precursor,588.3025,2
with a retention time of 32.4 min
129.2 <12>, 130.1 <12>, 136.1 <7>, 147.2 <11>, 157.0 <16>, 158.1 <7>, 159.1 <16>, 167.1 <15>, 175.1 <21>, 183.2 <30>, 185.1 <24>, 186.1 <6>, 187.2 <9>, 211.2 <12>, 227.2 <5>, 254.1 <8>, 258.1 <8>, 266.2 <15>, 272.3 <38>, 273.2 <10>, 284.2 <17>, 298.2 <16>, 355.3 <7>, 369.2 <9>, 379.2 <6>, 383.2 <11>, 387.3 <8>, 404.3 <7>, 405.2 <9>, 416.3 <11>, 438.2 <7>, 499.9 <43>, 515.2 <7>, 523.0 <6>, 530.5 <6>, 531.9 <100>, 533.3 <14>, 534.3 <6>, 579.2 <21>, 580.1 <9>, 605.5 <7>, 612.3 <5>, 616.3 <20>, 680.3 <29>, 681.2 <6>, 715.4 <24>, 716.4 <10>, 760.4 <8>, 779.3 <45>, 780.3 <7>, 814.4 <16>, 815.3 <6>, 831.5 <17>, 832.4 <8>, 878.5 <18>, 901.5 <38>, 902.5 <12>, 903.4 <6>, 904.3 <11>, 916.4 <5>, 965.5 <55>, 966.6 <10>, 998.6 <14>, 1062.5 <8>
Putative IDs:
- LPSVVM[Oxidation]EQEK (99%)
Error: +0.1 ppm | Bonds covered: 8 of 9 | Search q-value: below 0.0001 | From protein: Cyclopropane-fatty-acyl-phospholipid synthase 1 (MSMEG_1350, A0QS49) | Neutral mass: 1174.590 Da
Identified fragments:
y1-18: 129.2
y1: 147.2
a2: 183.2
b2: 211.2
b3: 298.2
b4-18: 379.2
y3-17: 387.3
y3: 404.3
y9^2+: 531.9
y4: 533.3
y4 isotope: 534.3
precursor-18^2+: 579.2
y5: 680.3
y5 isotope: 681.2
y6: 779.3
y6 isotope: 780.3
y7: 878.5
y8: 965.5
y8 isotope: 966.6
y9: 1062.5

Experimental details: This sample is of Mycolicibacterium smegmatis origin. Conditions of this sample: material: whole cells; medium: Middlebrook 7H9; time: mid-exponential phase (OD600 0.8); genotype: wild type. Protease: trypsin. Tandem mass spectra were obtained on Orbitrap Fusion. Fragment tolerance: 0.5 m/z.